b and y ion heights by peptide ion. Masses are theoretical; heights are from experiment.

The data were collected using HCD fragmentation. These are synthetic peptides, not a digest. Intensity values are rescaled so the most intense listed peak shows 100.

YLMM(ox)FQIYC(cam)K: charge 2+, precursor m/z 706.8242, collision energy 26
147.1128 14 y_1
277.1547 74 b_2
307.1435 30 y_2
408.1952 13 b_3
470.2068 40 y_3
503.2303 6 y_7²⁺
555.2305 11 b_4
568.7505 76 y_8²⁺
583.2908 25 y_4
625.2925 15 y_9²⁺
702.2990 2 b_5
711.3494 23 y_5
830.3575 13 b_6
858.4178 58 y_6
943.4416 14 b_7
1005.4532 57 y_7
1106.5049 6 b_8
1136.4938 100 y_8
1249.5778 8 y_9
1266.5356 2 b_9

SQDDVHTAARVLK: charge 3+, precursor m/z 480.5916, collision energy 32
147.1128 63 y_1
216.0979 39 b_2
260.1969 8 y_2
379.7478 4 y_7²⁺
446.1518 4 b_4
497.8115 29 y_9²⁺
515.3664 4 y_4
541.2547 3 b_10²⁺
555.3250 14 y_10²⁺
586.4035 10 y_5
612.8384 100 y_11²⁺
647.3309 33 b_12²⁺
657.4406 35 y_6
676.8677 7 y_12²⁺
758.4883 69 y_7
895.5472 15 y_8

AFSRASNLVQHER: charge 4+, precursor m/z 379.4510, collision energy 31
175.1190 24 y_1
219.1128 4 b_2
221.1139 8 y_3²⁺
231.6266 1 b_4²⁺
261.1487 1 y_6³⁺
285.1432 3 y_4²⁺
304.1616 14 y_2
334.6774 5 y_5²⁺
391.2194 4 y_6²⁺
432.8971 10 y_11³⁺
441.2205 46 y_3
448.2408 1 y_7²⁺
462.2459 2 b_4
481.9199 5 y_12³⁺
491.7569 1 y_8²⁺
527.2755 1 y_9²⁺
533.2831 1 b_5
569.2791 100 y_4
605.3260 1 y_10²⁺
620.3151 1 b_6
648.8420 2 y_11²⁺
668.3475 30 y_5
734.3580 3 b_7
781.4315 2 y_6
895.4744 1 y_7

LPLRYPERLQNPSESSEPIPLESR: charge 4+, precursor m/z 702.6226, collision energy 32
175.1190 7 y_1
211.1441 11 b_2
262.1510 9 y_2
301.1689 29 y_5²⁺
391.1936 7 y_3
406.2372 4 y_7²⁺
460.9297 1 b_11³⁺
504.2776 8 y_4
513.2982 1 b_8²⁺
522.2913 1 b_13³⁺
565.3055 2 b_14³⁺
594.3162 1 b_15³⁺
601.3304 100 y_5
633.8695 3 b_10²⁺
666.3411 1 b_17³⁺
690.8909 20 b_11²⁺
714.4145 3 y_6
736.3867 1 b_19³⁺
782.9333 8 b_13²⁺
811.4672 38 y_7
847.4547 22 b_14²⁺
878.4572 1 b_23³⁺
890.9706 9 b_15²⁺
934.4867 10 b_16²⁺
940.5098 2 y_8
999.0080 55 b_17²⁺
1027.5419 1 y_9
1047.5343 2 b_18²⁺
1104.0764 7 b_19²⁺

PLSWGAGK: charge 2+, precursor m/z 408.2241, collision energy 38
147.1128 56 y_1
204.1343 74 y_2
211.1441 33 b_2
275.1714 44 y_3
298.1761 14 b_3
332.1928 100 y_4
518.2722 38 y_5
605.3042 52 y_6
718.3882 26 y_7

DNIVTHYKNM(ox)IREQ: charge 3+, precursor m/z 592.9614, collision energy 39
147.0764 32 y_1
230.0771 100 b_2
343.1612 10 b_3
432.2201 13 y_3
442.2296 3 b_4
467.7424 3 y_7²⁺
543.2723 2 b_9²⁺
543.2773 2 b_5
545.3042 12 y_4
549.2740 6 y_8²⁺
617.8035 18 y_9²⁺
668.3273 14 y_10²⁺
673.3321 2 b_11²⁺
692.3396 6 y_5
717.8616 7 y_11²⁺
774.4036 2 y_12²⁺
806.3825 16 y_6
934.4775 17 y_7
1097.5408 14 y_8

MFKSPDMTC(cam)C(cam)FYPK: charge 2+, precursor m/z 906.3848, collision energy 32
147.1128 29 y_1
244.1656 75 y_2
279.1162 26 b_2
494.2432 89 b_4
659.7669 11 y_10²⁺
714.3279 12 y_5
767.3304 14 y_12²⁺
874.3586 21 y_6
975.4063 18 y_7
1106.4468 22 y_8
1318.5265 100 y_10
1405.5585 46 y_11

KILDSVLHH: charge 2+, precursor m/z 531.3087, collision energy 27
156.0768 100 y_1
242.1863 3 b_2
293.1357 4 y_2
355.2704 2 b_3
406.2197 2 y_3
470.2973 2 b_4
592.3202 6 y_5
707.3471 6 y_6
769.4818 3 b_7
820.4312 24 y_7
906.5407 20 b_8
933.5153 9 y_8

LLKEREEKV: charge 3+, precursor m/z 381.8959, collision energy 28
118.0863 6 y_1
227.1754 7 b_2
246.1812 5 y_2
375.2238 2 y_3
395.2087 5 y_6²⁺
449.7533 3 b_7²⁺
459.2562 100 y_7²⁺
513.8007 7 b_8²⁺
515.7982 75 y_8²⁺
660.3675 4 y_5
789.4101 17 y_6
898.4993 2 b_7
917.5051 2 y_7

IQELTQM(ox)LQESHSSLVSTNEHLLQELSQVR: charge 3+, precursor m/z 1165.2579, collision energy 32
175.1190 40 y_1
242.1499 66 b_2
371.1925 97 b_3
402.2459 11 y_3
484.2766 15 b_4
489.2780 32 y_4
585.3243 11 b_5
602.3621 41 y_5
611.8488 22 y_10²⁺
731.4046 22 y_6
827.4314 38 y_14²⁺
859.4632 62 y_7
964.4751 13 b_17²⁺
972.5472 100 y_8
1020.5397 22 y_18²⁺
1085.6313 51 y_9
1089.0691 24 y_19²⁺
1101.5609 12 b_9
1132.5851 31 y_20²⁺
1197.1064 16 y_21²⁺
1222.6902 30 y_10
1261.1357 13 y_22²⁺
1261.6132 39 b_22²⁺
1317.6777 17 y_23²⁺
1351.7328 12 y_11
1505.7485 12 y_26²⁺
1653.8555 28 y_14
1752.9238 14 y_15

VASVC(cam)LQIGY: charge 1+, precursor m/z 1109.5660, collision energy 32
171.1128 63 b_2
182.0812 35 y_1
239.1026 67 y_2
258.1448 100 b_3
352.1867 26 y_3
357.2133 61 b_4
480.2453 21 y_4
517.2439 44 b_5
630.3279 47 b_6
758.3865 60 b_7
871.4706 17 b_8
928.4921 19 b_9